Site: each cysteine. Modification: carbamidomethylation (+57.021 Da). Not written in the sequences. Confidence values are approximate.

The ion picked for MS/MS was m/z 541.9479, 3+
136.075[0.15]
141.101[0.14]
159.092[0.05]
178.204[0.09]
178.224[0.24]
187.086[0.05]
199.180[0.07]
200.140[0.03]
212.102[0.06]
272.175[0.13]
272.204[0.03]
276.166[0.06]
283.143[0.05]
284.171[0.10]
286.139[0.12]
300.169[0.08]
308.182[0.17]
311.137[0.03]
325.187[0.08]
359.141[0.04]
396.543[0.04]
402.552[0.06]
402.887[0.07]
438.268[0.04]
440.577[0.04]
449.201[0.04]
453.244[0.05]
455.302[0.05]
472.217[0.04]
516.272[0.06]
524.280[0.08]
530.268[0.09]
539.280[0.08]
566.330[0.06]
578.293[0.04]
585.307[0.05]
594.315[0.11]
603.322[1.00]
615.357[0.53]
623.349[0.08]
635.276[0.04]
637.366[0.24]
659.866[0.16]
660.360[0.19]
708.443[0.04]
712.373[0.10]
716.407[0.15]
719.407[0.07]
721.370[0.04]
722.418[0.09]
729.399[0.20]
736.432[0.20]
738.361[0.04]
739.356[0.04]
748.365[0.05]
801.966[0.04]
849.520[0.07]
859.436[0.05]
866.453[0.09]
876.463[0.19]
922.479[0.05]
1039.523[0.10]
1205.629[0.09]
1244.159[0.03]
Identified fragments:
y2 +TR 276.166
y4 +PK[GG] 615.357
y4 2+ 308.182
y5 +N 729.399
y6 +F 876.463
y7 +Y 1039.523
b2 +LW 300.169
b4 +GD 472.217
b5 +I 585.307
b6 +Y 748.365
y5-NH3 712.373
y6-NH3 859.436
a2 272.175
int. GDI 286.139
int. GDIY 449.201
immonium Y 136.075
immonium W 159.092
Sequences that fit:
1. LWGDIYFNPK[GG]TR 99%
Modifications: a diglycine remnant of ubiquitin on K10
Calculated mass: 1622.8205 Da
Mass error: +0.8 ppm
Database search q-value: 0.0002
Residues the ladder does not order: L1-W2, G3-D4, P9-K10, T11-R12

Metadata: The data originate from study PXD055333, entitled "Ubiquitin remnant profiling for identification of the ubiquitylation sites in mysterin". The sample analysed here came from Homo sapiens. Experimental condition: strain: HEK293T; material: cells; extract: K-ε-GG ubiquitin remnant peptide enrichment. The protease here was trypsin. The spectra come from Orbitrap Fusion Lumos, and fragmentation was by HCD.